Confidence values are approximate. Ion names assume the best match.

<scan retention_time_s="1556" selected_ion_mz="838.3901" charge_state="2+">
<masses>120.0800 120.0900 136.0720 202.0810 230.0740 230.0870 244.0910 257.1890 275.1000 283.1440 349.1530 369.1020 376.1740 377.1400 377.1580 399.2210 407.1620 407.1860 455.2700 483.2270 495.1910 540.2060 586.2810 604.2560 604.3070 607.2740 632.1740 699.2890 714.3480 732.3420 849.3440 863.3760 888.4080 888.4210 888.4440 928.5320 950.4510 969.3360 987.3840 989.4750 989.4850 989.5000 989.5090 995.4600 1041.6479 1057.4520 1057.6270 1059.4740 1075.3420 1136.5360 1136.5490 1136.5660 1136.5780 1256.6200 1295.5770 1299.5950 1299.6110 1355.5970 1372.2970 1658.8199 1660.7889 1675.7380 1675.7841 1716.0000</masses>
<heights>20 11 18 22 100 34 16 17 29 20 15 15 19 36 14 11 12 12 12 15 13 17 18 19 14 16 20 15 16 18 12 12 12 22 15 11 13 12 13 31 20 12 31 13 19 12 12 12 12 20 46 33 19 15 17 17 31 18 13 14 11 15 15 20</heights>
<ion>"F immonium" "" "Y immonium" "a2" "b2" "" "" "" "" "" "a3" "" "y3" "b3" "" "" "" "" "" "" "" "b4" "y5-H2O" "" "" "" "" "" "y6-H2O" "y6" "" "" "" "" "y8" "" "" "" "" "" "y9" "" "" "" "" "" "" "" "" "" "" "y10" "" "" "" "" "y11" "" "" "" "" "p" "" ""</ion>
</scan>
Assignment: DNFYFTGVQDINDK (high)
Theoretical neutral mass: 1674.7526 Da | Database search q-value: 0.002 | Protein: Tartrate-resistant acid phosphatase type 5 (ACP5, P13686) | Organism: Homo sapiens | Residues whose order the peaks leave open: D1-N2, G7-V8, Q9-I11, N12-K14

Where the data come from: The sample originates from Homo sapiens. Sample conditions: run type: fraction series; strain: IHW09084; material: HLA-homozygous B lymphoblastoid cells; medium: RPMI with 15% fetal bovine serum and sodium pyruvate; extract: HLA-DQ-bound peptides (SPVL3 antibody affinity eluate); fraction: RP-HPLC fraction 22. The peptides were measured without protease digestion. The instrument in this experiment was TripleTOF 5600.